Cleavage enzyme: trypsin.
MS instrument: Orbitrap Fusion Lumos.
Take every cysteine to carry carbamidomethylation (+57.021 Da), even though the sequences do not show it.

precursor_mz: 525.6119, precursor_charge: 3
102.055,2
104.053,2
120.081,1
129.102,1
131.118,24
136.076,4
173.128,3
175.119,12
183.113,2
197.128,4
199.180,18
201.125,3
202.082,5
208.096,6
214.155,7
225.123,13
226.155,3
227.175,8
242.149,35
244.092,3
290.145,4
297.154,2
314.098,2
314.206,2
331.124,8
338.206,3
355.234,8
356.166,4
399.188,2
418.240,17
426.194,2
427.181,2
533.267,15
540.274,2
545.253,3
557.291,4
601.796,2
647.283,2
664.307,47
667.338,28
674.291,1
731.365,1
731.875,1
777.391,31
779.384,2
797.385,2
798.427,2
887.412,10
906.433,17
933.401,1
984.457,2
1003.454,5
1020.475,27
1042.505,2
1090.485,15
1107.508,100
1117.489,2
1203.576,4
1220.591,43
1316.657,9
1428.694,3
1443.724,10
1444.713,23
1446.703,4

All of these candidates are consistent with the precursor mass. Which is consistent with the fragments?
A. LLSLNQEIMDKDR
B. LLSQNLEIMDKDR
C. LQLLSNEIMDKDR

Option: C; peptide: LQLLSNEIMDKDR.

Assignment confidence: confident, 99%
Labelled peaks: immonium E 102.055, immonium M 104.053, int(LS-CO) 173.128, y1+ 175.119, int(LS-H2O) 183.113, int(LL-CO) 199.180, int(LS) 201.125, int(SN) 202.082, a2+ 214.155, b2-NH3+ 225.123, int(LL) 227.175, b2+ 242.149, int(NE) 244.092, y2+ 290.145, int(LLS) 314.206, int(SNE) 331.124, b3-NH3+ 338.206, b3+ 355.234, y3+ 418.240, y4+ 533.267, y9-H2O++ 545.253, y10-H2O++ 601.796, y5-NH3+ 647.283, y5+ 664.307, y11++ 667.338, y12++ 731.365, y6+ 777.391, b7+ 798.427, y7+ 906.433, y8-NH3+ 1003.454, y8+ 1020.475, y9-NH3+ 1090.485, y9+ 1107.508, y10-NH3+ 1203.576, y10+ 1220.591, y11-NH3+ 1316.657, y12-H2O+ 1443.724, y12-NH3+ 1444.713